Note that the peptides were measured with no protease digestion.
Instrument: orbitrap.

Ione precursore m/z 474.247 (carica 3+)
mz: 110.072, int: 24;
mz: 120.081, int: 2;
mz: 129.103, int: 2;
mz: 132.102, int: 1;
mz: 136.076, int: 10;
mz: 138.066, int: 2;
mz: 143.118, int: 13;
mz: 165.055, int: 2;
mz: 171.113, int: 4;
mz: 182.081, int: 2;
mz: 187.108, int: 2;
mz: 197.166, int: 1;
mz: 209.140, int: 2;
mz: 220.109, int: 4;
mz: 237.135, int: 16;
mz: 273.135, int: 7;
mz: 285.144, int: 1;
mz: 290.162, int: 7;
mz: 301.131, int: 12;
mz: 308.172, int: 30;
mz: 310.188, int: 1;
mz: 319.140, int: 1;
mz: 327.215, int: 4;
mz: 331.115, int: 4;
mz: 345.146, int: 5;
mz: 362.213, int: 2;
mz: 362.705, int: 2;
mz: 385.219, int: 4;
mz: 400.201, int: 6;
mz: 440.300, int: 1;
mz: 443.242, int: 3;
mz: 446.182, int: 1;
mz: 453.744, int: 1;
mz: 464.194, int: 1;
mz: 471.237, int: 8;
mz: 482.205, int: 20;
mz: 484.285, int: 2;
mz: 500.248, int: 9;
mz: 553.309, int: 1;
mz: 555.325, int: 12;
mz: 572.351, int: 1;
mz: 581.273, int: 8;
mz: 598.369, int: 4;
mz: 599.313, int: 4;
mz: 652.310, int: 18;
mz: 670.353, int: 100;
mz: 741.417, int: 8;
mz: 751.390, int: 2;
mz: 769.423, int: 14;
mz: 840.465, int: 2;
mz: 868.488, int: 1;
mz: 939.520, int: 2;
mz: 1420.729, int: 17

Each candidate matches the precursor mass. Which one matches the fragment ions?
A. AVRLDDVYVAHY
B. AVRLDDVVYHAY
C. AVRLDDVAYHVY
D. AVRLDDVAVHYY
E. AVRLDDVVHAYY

D (AVRLDDVAVHYY). Counting the matched b and y ions gives 11 for A, 11 for B, 12 for C, 14 for D and 12 for E.

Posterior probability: 0.99
Peaks accounted for: 110.072 -> H immonium, 136.076 -> Y immonium, 143.118 -> a2, 171.113 -> b2, 182.081 -> y1, 209.140 -> int. VH-CO, 237.135 -> int. VH, 273.135 -> int. HY-CO, 301.131 -> int. HY, 308.172 -> int. AVH, 310.188 -> b3-NH3, 327.215 -> b3, 345.146 -> y2, 385.219 -> b7++, 400.201 -> int. VHY, 440.300 -> b4, 464.194 -> y3-H2O, 471.237 -> int. AVHY, 482.205 -> y3, 484.285 -> int. VRLD, 500.248 -> int. RLDD, 555.325 -> b5, 581.273 -> y4, 652.310 -> y5, 670.353 -> b6, 769.423 -> b7, 840.465 -> b8, 939.520 -> b9, 1420.729 -> p